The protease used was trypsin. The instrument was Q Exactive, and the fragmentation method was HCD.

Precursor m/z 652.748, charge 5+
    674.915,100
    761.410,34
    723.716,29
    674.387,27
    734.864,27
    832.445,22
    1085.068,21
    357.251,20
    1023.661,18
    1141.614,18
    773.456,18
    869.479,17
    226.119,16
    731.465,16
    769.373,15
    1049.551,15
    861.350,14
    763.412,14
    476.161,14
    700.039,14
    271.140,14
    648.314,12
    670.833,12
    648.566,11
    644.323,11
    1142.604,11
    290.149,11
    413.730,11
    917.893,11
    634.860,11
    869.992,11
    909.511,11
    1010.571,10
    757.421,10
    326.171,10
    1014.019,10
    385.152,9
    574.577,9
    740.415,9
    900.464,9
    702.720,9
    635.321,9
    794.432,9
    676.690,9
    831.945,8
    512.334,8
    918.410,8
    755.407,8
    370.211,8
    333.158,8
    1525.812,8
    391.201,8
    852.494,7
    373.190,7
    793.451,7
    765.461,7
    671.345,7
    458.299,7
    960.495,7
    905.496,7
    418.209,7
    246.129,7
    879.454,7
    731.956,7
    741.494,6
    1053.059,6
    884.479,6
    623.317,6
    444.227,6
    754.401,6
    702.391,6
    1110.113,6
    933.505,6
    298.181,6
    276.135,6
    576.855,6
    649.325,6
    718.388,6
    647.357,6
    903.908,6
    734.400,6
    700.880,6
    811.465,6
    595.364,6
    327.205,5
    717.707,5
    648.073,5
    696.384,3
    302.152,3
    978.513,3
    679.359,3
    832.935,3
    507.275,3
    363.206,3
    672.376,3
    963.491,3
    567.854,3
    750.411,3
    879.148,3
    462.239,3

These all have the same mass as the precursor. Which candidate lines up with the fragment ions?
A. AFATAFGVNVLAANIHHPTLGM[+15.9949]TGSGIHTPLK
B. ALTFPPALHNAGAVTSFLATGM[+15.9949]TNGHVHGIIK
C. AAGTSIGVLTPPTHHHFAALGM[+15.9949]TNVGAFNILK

Select A (AFATAFGVNVLAANIHHPTLGM[+15.9949]TGSGIHTPLK). Matched fragment ions of the b and y series: 27 for A, 1 for B and 0 for C.

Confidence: confident
Explained peaks:
357.25  y3
458.30  y4
595.36  y5
298.18  y5²⁺
765.46  y7
852.49  y8
909.51  y9
1010.57  y10
1525.81  y15
763.41  y15²⁺
831.95  y16²⁺
900.46  y17²⁺
1014.02  y19²⁺
1049.55  y20²⁺
700.04  y20³⁺
1085.07  y21²⁺
723.72  y21³⁺
1141.61  y22²⁺
761.41  y22³⁺
794.43  y23³⁺
832.45  y24³⁺
884.48  y26³⁺
933.51  y27³⁺
290.15  b3
391.20  b4
462.24  b5
978.51  b10
754.40  y15-H2O²⁺
373.19  b4-H2O
444.23  b5-H2O
648.31  b7-H2O
960.50  b10-H2O
363.21  a4
271.14  internal GVN
276.14  internal AFG
327.21  internal NVL
370.21  internal GVNV
418.21  internal FGVN